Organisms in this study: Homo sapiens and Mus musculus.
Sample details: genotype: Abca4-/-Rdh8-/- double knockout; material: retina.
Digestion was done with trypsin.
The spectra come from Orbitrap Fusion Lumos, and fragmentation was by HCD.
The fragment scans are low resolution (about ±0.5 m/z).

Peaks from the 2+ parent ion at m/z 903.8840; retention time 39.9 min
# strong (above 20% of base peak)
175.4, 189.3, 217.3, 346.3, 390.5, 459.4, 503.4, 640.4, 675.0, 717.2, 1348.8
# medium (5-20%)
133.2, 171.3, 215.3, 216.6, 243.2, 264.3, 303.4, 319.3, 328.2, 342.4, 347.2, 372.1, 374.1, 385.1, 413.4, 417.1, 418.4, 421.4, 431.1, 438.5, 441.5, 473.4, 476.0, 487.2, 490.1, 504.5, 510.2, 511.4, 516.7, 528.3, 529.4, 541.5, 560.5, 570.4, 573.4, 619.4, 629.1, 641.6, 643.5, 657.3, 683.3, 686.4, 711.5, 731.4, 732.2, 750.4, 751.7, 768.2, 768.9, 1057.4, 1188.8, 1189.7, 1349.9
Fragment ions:
mz,ion
175.4,y1 +R
303.4,y2 +Q
390.5,y3 +S
503.4,y4 +L
640.4,y5 +H
529.4,y8 2+ +EC[+57.0215]Q
1188.8,y9 +M
1348.8,y10 +C[+57.0215]
675.0,y10 2+
731.4,y11 2+ +L
217.3,b2 +SE
346.3,b3 +E
459.4,b4 +L
619.4,b5 +C[+57.0215]
750.4,b6 +M
751.7,y6-NH3
328.2,b3-H2O
441.5,b4-H2O
189.3,a2
504.5,y4 M+1
641.6,y5 M+1
1189.7,y9 M+1
1349.9,y10 M+1
Assignment: SEELC[+57.0215]MEC[+57.0215]QHLSQR
Estimated probability: 99%
Other possibilities: n/a
PTMs: carbamidomethylation on C5 and carbamidomethylation on C8
Mass error: +2.2 ppm
Backbone bonds with an ion: 10 of 13
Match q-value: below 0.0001